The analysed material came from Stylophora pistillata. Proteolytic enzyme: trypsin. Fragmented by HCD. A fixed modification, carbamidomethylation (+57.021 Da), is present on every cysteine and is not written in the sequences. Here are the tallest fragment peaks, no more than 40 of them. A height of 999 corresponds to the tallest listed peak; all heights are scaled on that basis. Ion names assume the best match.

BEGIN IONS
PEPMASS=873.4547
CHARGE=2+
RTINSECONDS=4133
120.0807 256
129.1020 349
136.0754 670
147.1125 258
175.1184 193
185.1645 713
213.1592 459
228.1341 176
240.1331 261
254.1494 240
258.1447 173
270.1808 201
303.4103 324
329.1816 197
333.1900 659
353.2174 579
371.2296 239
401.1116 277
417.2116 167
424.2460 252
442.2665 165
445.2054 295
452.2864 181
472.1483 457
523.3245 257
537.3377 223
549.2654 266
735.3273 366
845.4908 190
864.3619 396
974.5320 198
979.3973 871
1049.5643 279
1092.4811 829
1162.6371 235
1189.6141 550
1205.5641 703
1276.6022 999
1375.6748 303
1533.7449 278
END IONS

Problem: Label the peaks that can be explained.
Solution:
- 147.1125: y1
- 333.1900: y2
- 549.2654: y4
- 735.3273: y6
- 979.3973: y8
- 1092.4811: y9
- 1205.5641: y10
- 1276.6022: y11
- 1375.6748: y12
- 1533.7449: y14
- 213.1592: b2
- 270.1808: b3
- 371.2296: b4
- 129.1020: y1-H2O
- 353.2174: b4-H2O
- 452.2864: b5-H2O
- 523.3245: b6-H2O
- 185.1645: a2
- 240.1331: internal GTV-H2O
- 258.1447: internal GTV
- 329.1816: internal GTVA

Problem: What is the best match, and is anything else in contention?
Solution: VLGTVALIDEGETDWK
Est. probability: 0.99